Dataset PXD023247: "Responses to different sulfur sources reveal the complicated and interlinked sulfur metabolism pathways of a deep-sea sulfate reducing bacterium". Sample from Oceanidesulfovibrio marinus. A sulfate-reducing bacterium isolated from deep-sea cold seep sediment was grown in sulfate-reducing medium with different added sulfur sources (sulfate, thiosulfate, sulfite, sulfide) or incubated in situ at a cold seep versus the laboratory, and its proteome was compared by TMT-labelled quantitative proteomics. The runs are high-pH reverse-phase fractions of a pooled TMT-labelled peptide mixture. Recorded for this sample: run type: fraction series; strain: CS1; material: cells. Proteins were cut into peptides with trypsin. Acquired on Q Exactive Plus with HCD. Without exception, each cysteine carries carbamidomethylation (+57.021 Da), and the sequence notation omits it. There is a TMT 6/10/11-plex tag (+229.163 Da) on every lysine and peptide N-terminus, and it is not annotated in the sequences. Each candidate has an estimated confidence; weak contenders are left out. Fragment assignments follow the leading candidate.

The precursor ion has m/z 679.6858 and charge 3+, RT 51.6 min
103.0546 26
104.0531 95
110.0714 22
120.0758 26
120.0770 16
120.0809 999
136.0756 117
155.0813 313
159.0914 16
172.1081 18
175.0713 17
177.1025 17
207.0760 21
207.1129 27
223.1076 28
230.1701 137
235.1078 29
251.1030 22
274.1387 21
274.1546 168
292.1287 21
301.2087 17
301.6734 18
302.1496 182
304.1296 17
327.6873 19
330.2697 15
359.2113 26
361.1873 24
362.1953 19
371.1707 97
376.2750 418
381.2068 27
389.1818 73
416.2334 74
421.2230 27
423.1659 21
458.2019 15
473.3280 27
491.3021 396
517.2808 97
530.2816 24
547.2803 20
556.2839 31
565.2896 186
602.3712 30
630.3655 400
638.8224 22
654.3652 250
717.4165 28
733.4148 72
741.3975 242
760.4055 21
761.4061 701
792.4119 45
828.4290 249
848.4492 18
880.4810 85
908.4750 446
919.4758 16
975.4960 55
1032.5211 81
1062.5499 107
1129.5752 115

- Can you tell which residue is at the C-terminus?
  Lysine (K)

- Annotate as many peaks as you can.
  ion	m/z
y1	376.2750
y2	491.3021
y3	654.3652
y3²⁺	327.6873
y4	741.3975
y5	828.4290
y6	975.4960
y7	1032.5211
y8	1129.5752
y8²⁺	565.2896
y9²⁺	638.8224
b1	301.2087
b2	416.2334
b3	517.2808
b4	630.3655
b5	761.4061
b6	908.4750
b8	1062.5499
y4-H2O²⁺	362.1953
y8-H2O²⁺	556.2839
a4	602.3712
a5	733.4148
a6	880.4810
int(PG)	155.0813
int(SS)	175.0713
int(FS-CO)	207.1129
int(SY-CO)	223.1076
int(FS)	235.1078
int(SY)	251.1030
int(GFS)	292.1287
int(FPG)	302.1496
int(PGFS)	389.1818
imm(M)	104.0531
imm(F)	120.0809
imm(Y)	136.0756
intact tag	230.1701

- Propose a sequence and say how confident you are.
  ADTLMFPGFSSYDK, confident

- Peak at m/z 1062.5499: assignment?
  The signal at m/z 1062.5499 corresponds to b8, namely the first 8 residues (ADTLMFPG), charge 1+.

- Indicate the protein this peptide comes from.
  Uncharacterized protein (E8L03_19275, A0ABX6NJU7), residues 125 to 138 (not unique: other genes encoding it, 1).

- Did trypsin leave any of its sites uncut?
  No site was missed.